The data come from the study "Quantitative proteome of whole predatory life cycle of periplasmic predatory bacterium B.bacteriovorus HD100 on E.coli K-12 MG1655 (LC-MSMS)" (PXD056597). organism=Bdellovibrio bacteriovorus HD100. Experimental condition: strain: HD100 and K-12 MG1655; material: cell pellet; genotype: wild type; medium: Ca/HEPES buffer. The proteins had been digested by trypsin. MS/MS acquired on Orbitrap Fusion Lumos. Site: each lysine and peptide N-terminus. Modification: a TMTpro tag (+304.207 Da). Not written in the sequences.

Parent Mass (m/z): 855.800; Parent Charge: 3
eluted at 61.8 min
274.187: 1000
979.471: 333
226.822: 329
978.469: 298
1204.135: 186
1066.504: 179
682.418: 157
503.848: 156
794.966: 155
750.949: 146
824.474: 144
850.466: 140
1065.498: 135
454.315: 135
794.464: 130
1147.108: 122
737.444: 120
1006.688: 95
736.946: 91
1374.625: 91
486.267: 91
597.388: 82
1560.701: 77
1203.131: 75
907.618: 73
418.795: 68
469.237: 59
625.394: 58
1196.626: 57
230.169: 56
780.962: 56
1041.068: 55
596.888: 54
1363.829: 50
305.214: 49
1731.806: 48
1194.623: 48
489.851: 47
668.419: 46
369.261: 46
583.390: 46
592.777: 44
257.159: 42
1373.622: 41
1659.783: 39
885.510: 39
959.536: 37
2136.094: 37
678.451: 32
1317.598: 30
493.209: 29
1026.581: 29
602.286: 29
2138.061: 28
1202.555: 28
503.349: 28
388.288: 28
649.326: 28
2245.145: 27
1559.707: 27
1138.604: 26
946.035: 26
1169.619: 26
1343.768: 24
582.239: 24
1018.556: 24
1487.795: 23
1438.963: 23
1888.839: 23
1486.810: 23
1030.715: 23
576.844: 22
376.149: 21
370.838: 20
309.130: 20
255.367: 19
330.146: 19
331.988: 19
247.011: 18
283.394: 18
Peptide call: KVAVWGNHSPTMYPDVR (0.99)
Modified residues: only the fixed ones
Formula: C104[13C]14H183N27[15N]4O30S
Calculated mass: 2564.3819 Da
Explained intensity: 58%
Backbone bonds with an ion: 12 of 16
Protein match: Malate dehydrogenase (mdh, P61973)
Protein positions: 185-201
Organism: Bdellovibrio bacteriovorus
Observed mass: 2564.378 Da
Matched peaks:
* 257.159 = y2-NH3
* 274.187 = y2
* 305.214 = intact tag
* 309.130 = internal-GNH
* 330.146 = internal-PTM
* 369.261 = b1 2+
* 376.149 = internal-YPD
* 418.795 = b2 2+
* 454.315 = b3 2+
* 469.237 = y4-NH3
* 486.267 = y4
* 493.209 = internal-PTMY
* 503.848 = b4 2+
* 592.777 = y10-H2O 2+
* 596.888 = b5 2+
* 625.394 = b6 2+
* 649.326 = y5
* 682.418 = b7 2+
* 750.949 = b8 2+
* 794.464 = b9 2+
* 794.966 = b9 2+ isotope
* 907.618 = b3
* 978.469 = y8
* 979.471 = y8 isotope
* 1006.688 = b4
* 1065.498 = y9
* 1066.504 = y9 isotope
* 1202.555 = y10
* 1363.829 = b7
* 1373.622 = y12
* 1559.707 = y13